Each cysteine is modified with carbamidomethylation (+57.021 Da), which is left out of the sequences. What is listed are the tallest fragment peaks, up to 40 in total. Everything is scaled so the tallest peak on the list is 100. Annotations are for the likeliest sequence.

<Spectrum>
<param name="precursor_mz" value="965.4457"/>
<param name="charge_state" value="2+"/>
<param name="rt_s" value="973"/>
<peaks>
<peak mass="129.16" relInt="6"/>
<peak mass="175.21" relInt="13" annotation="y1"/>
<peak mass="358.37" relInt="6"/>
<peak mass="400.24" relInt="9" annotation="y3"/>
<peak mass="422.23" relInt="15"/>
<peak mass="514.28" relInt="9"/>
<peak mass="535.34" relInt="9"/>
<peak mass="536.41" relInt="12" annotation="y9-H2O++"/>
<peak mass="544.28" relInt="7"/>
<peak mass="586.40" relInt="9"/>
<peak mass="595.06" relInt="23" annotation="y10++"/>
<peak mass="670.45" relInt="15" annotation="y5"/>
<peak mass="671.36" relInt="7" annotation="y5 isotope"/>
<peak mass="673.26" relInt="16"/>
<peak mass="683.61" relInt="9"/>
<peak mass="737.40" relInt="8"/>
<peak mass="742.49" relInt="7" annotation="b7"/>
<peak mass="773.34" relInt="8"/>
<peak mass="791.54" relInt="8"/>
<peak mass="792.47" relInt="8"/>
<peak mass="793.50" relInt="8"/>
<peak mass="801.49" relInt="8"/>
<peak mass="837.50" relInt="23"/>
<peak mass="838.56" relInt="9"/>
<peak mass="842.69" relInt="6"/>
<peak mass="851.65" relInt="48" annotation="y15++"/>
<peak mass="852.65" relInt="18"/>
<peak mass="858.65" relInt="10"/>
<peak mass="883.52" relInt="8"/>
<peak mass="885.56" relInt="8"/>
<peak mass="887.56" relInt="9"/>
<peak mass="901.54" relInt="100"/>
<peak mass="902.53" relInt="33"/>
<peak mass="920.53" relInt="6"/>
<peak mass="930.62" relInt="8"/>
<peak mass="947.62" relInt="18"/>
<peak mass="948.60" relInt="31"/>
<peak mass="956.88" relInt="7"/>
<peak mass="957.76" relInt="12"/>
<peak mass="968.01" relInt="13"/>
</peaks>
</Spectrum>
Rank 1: IDAAQQDVSCGDNRPQR
Estimated probability: 90%
Modified residues: only the fixed ones; Formula: C75H124N28O30S; Calculated mass: 1928.8759 Da; Precursor error: +0.5 ppm; Cleavages seen: 5 of 16; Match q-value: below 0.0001; Protein match: Transporter, major facilitator family protein (TGME49_316280, S8G252); Protein positions: 509-525; Residues the ladder does not order: I1-D2, A3-D7, V8-D12, N13-R14, P15-Q16

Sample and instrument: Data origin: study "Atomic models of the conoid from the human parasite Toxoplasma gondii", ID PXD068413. Origin (species): Toxoplasma gondii. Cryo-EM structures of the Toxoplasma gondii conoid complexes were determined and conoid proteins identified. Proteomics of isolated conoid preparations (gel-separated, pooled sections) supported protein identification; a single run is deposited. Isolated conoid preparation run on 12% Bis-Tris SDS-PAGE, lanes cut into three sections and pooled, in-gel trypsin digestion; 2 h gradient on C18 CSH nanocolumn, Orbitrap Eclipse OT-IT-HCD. The protease here was trypsin. Measured on Orbitrap Eclipse. Fragment masses are of low resolution, good to about 0.5 m/z.